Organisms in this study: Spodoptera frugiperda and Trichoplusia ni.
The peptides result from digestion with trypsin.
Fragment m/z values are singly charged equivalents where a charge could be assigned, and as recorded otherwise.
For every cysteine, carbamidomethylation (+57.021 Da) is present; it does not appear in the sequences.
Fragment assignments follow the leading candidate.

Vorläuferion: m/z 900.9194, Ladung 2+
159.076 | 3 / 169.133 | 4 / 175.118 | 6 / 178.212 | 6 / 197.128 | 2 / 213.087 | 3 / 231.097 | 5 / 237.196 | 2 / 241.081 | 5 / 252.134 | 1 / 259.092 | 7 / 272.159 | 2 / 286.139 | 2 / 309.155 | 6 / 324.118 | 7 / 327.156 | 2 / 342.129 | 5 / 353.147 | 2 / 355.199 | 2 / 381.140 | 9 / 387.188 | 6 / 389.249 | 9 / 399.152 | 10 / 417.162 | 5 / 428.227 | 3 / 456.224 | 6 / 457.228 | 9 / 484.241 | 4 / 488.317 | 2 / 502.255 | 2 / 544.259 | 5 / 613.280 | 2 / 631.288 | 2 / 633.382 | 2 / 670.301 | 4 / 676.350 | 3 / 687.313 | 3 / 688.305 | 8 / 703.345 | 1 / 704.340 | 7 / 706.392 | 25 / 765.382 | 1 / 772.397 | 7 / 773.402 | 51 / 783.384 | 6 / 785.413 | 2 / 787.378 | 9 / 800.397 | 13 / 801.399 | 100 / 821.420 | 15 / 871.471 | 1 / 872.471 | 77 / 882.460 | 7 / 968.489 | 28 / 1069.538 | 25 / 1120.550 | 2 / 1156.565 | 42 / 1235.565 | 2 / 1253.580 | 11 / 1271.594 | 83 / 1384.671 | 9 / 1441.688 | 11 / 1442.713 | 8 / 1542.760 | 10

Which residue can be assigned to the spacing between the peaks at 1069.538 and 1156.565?
Subtraction gives 87.027, which matches the residue mass of serine (S) (87.032).

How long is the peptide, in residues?
Residue count: 16.

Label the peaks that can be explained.
175.118 → y1 +R
389.249 → y3 +TL
488.317 → y4 +V
706.392 → y6 +SM
821.420 → y7 +D
968.489 → y8 +F
1069.538 → y9 +T
1156.565 → y10 +S
1271.594 → y11 +D
1384.671 → y12 +I
1441.688 → y13 +G
1542.760 → y14 +T
259.092 → b2 +EE
417.162 → b4 +TG
1253.580 → y11-H2O
241.081 → b2-H2O
342.129 → b3-H2O
399.152 → b4-H2O
231.097 → a2
159.076 → int(TG)
272.159 → int(TGI)
286.139 → int(GID)
387.188 → int(TGID)

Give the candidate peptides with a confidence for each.
- EETGIDSTFDSMVTLR, probability 0.99

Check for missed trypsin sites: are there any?
No.

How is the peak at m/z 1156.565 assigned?
m/z 1156.565 = y10; the last 10 residues (STFDSMVTLR), charge 1+.

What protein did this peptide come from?
Nudix hydrolase 8-like (LOC113492174, A0A7E5VAM1, Trichoplusia ni), residues 149 to 164.

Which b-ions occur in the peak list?
b2 and b4.